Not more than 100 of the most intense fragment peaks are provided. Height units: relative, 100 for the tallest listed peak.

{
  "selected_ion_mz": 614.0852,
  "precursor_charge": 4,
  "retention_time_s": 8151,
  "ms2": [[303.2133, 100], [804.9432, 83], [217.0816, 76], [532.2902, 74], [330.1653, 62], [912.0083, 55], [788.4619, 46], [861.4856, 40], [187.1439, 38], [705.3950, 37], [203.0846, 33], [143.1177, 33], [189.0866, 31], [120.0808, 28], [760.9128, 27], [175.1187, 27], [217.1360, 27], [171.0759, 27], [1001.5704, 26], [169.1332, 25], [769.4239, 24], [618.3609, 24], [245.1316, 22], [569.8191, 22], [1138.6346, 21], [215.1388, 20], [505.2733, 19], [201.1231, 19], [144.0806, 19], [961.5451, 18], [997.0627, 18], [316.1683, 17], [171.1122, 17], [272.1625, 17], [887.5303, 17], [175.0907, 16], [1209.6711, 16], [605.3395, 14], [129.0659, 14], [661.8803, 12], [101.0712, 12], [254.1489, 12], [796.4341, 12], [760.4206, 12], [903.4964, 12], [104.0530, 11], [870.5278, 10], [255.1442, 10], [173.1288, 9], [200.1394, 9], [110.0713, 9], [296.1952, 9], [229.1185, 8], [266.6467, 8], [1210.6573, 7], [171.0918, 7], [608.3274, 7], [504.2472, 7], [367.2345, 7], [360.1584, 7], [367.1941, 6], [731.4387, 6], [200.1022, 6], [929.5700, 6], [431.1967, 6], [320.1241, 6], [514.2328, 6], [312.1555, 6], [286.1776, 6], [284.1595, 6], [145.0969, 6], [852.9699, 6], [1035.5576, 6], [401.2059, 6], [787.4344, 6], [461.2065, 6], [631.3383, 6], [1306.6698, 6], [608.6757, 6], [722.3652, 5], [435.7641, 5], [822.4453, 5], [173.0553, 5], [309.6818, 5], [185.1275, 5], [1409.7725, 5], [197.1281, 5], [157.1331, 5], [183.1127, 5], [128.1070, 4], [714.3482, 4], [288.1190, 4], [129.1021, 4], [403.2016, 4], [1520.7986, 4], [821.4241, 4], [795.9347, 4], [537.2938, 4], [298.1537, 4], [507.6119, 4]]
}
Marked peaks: 175.1187 -> y1+ | 303.2133 -> y2+ | 505.2733 -> y4+ | 618.3609 -> y5+ | 309.6818 -> y5++ | 731.4387 -> y6+ | 788.4619 -> y7+ | 887.5303 -> y8+ | 1001.5704 -> y9+ | 1138.6346 -> y10+ | 569.8191 -> y10++ | 1209.6711 -> y11+ | 605.3395 -> y11++ | 661.8803 -> y12++ | 1409.7725 -> y13+ | 705.3950 -> y13++ | 769.4239 -> y14++ | 804.9432 -> y15++ | 861.4856 -> y16++ | 912.0083 -> y17++ | 961.5451 -> y18++ | 997.0627 -> y19++ | 217.0816 -> b2+ | 330.1653 -> b3+ | 461.2065 -> b4+ | 760.9128 -> y14-NH3++ | 795.9347 -> y15-H2O++ | 796.4341 -> y15-NH3++ | 852.9699 -> y16-NH3++ | 903.4964 -> y17-NH3++ | 312.1555 -> b3-H2O+ | 514.2328 -> b5-H2O+ | 714.3482 -> b7-H2O+ | 189.0866 -> a2+ | 143.1177 -> int. AV-CO | 157.1331 -> int. LA-CO | 171.1122 -> int. AV | 173.1288 -> int. VT-CO | 175.0907 -> int. MA-CO | 183.1127 -> int. VT-H2O | 185.1275 -> int. LA | 187.1439 -> int. TL-CO | 197.1281 -> int. TL-H2O | 200.1022 -> int. AQ | 201.1231 -> int. VT | 203.0846 -> int. MA | 215.1388 -> int. TL | 217.1360 -> int. LM-CO | 229.1185 -> int. DL | 245.1316 -> int. LM | 254.1489 -> int. AVT-H2O | 272.1625 -> int. AVT | 286.1776 -> int. TLA | 316.1683 -> int. LMA | 360.1584 -> int. DLM | 403.2016 -> int. MAVT | 431.1967 -> int. DLMA | 101.0712 -> immonium Q | 104.0530 -> immonium M | 110.0713 -> immonium H
Best match: TDLMAVTLAQSLAHNVGIISDKR (prob. 99%)
Elemental formula: C105H181N31O34S | Calculated monoisotopic mass: 2452.3108 Da | Precursor mass error: +0.4 ppm | Share of listed intensity explained: 76% | From protein: Disintegrin and metalloproteinase domain-containing protein 22 (Adam22, Q9R1V6) | Position in protein: 361-383 | Organism: Mus musculus

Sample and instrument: The sample derives from Mus musculus. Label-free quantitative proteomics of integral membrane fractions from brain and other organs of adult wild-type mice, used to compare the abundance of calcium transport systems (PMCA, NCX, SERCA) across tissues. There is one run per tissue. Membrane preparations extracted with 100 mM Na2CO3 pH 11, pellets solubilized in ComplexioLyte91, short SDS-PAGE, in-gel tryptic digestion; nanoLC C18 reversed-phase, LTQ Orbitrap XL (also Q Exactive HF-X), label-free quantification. Sample conditions: genotype: wild type; material: forebrain; extract: integral membrane fraction (carbonate-extracted); time: adult. The enzyme used for digestion was trypsin.